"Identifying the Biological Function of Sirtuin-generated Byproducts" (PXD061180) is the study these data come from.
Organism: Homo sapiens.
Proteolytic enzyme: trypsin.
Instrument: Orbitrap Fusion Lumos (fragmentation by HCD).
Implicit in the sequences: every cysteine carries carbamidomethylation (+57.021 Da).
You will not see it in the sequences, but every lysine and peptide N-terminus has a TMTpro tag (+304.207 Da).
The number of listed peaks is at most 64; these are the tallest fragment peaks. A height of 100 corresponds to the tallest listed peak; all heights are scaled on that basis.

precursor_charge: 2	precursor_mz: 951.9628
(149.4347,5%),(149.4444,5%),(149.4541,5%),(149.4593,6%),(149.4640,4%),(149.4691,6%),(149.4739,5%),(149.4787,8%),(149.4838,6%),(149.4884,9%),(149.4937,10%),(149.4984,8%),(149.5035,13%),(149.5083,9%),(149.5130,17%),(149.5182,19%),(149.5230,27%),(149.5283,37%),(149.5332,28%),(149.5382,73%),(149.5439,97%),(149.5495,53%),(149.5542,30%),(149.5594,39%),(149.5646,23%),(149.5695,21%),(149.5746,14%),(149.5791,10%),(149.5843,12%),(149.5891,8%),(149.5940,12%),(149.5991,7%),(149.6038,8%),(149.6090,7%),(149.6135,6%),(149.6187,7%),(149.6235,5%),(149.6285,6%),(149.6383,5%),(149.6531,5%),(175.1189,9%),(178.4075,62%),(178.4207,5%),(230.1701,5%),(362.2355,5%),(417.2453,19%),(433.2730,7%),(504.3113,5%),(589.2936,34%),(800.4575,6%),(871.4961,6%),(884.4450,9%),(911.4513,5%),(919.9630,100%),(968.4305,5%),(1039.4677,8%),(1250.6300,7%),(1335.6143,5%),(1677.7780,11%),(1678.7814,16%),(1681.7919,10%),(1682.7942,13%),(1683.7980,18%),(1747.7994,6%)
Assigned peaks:
175.1189  y1
417.2453  y3
589.2936  y5
968.4305  y8
1039.4677  y9
362.2355  b1
433.2730  b2
504.3113  b3
1335.6143  y12-CH4SO
800.4575  b6-CH4SO
871.4961  b7-CH4SO
1250.6300  b10-CH4SO
919.9630  precursor-CH4SO^2
Match: GAAM(ox)NVAYTDGDLER
Match probability: 85%
Molecular formula: C73[13C]7H128N20[15N]2O29S
Calculated mass: 1901.9114 Da
Error: -0.2 ppm
Explained intensity: 20%
Backbone bonds with an ion: 8 of 14
Organism: Homo sapiens
Observed mass: 1901.911 Da
Residues the ladder does not order: M4-V6, Y8-D10, G11-D12, L13-E14